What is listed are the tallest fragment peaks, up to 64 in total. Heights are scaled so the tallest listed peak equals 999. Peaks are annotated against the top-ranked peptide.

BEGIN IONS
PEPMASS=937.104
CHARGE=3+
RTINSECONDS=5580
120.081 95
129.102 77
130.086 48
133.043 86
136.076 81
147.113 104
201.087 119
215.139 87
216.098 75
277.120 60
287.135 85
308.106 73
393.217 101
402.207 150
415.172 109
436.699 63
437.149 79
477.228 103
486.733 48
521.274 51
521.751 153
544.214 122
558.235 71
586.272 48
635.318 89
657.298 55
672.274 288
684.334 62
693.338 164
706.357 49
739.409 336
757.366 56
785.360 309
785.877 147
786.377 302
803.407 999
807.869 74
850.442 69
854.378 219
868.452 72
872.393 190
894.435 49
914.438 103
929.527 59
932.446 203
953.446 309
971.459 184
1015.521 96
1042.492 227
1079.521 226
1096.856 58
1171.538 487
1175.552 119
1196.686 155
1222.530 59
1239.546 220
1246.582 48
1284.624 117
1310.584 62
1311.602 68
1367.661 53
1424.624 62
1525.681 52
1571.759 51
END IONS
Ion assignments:
147.113,y1 +K
393.217,y3 +M[Oxidation]V
521.274,y4 +Q
635.318,y5 +N
706.357,y6 +A
803.407,y7 +P
402.207,y7++
932.446,y8 +E
1079.521,y9 +F
1239.546,y10 +C[Carbamidomethyl]
1310.584,y11 +A
1424.624,y12 +N
1525.681,y13 +T
415.172,b3 +[Carbamyl]-AYH
544.214,b4 +E
672.274,b5 +Q
785.360,b6 +L
872.393,b7 +S
436.699,b7++
971.459,b8 +V
1042.492,b9 +A
521.751,b9++
1171.538,b10 +E
586.272,b10++
1284.624,b11 +I
693.338,b12++ +T
785.877,b14++ +NA
129.102,y1-H2O
130.086,y1-NH3
739.409,y7-CH4SO
786.377,y7-NH3
868.452,y8-CH4SO
914.438,y8-H2O
1015.521,y9-CH4SO
1175.552,y10-CH4SO
1222.530,y10-NH3
1246.582,y11-CH4SO
854.378,b7-H2O
953.446,b8-H2O
477.228,b8-H2O++
1367.661,b12-H2O
684.334,b12-H2O++
757.366,a6
201.087,internal AE
215.139,internal IT
216.098,internal TN
277.120,internal FE
287.135,internal TNA
308.106,internal C[Carbamidomethyl]F
437.149,internal C[Carbamidomethyl]FE
558.235,internal PANQM[Oxidation]
657.298,internal PANQM[Oxidation]V
120.081,imm(F)
133.043,imm(C(cam))
136.076,imm(Y)
Leading candidate: [Carbamyl]-AYHEQLSVAEITNAC[Carbamidomethyl]FEPANQM[Oxidation]VK (prob. 85%)
Calculated mass: 2808.2847 Da | Intensity explained: 93% | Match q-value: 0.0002 | Observed mass: 2808.290 Da | Order taken from the database: A1-H3, M22-V23

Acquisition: Species: Trichoplusia ni. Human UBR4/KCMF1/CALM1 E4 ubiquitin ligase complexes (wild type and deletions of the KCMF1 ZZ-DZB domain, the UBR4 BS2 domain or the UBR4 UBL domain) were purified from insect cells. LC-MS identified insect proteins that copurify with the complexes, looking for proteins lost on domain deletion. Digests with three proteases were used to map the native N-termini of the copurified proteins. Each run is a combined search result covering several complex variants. Sample details: strain: High Five cells; material: purified recombinant human UBR4/KCMF1/CALM1 complex with copurified insect proteins; extract: HisTrap affinity and size-exclusion purification. The digest was prepared with trypsin. Mass spectrometer: Orbitrap Exploris 480. Fragmentation method: HCD.